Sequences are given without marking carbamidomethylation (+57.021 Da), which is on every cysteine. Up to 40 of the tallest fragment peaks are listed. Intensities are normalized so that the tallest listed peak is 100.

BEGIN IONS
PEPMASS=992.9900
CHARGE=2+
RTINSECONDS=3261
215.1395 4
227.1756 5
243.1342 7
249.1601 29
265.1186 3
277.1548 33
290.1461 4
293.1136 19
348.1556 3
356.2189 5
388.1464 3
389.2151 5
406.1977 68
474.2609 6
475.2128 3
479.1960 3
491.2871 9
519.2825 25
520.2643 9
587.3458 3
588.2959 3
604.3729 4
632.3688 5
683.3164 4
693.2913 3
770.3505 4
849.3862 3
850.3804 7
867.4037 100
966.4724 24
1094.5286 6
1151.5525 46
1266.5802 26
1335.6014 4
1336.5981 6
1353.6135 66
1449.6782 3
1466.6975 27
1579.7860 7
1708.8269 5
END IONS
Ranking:
1. IYELLSN[+0.9840]GQVPSYMVDR, probability 0.99
Mods: deamidation on N7; Error: +2.1 ppm; Matched intensity: 96%; Bonds covered: 13 of 16; Observed mass: 1983.965 Da
Interpreted peaks: {"y2": 290.1461, "y3": 389.2151, "y5": 683.3164, "y6": 770.3505, "y7": 867.4037, "y8": 966.4724, "y9": 1094.5286, "y10": 1151.5525, "y11": 1266.5802, "y12": 1353.6135, "y13": 1466.6975, "y14": 1579.7860, "y15": 1708.8269, "b2": 277.1548, "b3": 406.1977, "b4": 519.2825, "b5": 632.3688, "y7-H2O": 849.3862, "y7-NH3": 850.3804, "y12-H2O": 1335.6014, "y13-NH3": 1449.6782, "a2": 249.1601, "a4": 491.2871, "a5": 604.3729, "EL-CO internal": 215.1395, "LL internal": 227.1756, "EL internal": 243.1342, "YE-CO internal": 265.1186, "YE internal": 293.1136, "PSY internal": 348.1556, "ELL internal": 356.2189, "SN[+0.9840]GQ internal": 388.1464, "PSYM internal": 479.1960, "PSYMVD internal": 693.2913, "y12-H2O 13C": 1336.5981}

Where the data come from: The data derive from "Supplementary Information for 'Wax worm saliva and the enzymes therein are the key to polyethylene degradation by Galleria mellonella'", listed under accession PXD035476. The material is from Galleria mellonella. Recorded for this sample: material: saliva; time: larva; medium: beeswax. Proteins were cut into peptides with trypsin. Run on Q Exactive HF.